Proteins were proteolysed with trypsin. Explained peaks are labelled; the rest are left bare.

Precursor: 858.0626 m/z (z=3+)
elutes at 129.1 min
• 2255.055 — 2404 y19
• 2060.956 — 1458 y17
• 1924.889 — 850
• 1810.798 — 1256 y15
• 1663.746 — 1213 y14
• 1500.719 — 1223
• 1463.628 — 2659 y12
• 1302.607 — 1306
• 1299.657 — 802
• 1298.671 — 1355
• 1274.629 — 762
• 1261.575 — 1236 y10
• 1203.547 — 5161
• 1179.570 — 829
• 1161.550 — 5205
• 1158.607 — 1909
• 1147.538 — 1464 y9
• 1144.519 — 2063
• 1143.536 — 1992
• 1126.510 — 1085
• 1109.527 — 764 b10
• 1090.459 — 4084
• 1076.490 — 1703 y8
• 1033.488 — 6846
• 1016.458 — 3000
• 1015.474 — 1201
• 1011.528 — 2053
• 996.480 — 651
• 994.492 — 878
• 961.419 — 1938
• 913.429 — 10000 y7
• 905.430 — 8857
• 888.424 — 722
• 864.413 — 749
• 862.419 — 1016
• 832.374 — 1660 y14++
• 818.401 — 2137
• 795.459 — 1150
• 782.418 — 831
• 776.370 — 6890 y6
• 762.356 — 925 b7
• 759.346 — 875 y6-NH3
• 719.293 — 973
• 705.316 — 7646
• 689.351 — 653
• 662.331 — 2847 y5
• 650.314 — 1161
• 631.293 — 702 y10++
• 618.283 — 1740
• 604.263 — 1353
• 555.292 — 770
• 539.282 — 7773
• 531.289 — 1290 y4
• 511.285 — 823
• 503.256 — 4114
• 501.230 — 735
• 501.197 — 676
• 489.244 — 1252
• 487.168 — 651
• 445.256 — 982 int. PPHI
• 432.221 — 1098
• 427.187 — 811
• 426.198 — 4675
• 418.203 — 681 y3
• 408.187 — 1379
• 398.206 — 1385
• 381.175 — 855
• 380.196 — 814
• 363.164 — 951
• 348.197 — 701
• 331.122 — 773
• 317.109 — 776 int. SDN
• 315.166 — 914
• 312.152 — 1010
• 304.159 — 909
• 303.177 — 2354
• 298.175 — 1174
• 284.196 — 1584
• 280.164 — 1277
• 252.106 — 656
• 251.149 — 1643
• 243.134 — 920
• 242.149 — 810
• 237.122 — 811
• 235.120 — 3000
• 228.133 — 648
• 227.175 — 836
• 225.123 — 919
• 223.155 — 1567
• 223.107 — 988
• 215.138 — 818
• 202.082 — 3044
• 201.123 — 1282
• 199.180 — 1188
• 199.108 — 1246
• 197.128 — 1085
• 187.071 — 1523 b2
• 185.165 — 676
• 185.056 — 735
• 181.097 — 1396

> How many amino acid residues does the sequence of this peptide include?
The peptide is 22 residues long.

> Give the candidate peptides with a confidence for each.
GEMPPHIFSISDNAYHNMLQDR (99%)

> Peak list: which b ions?
b2, b7 and b10.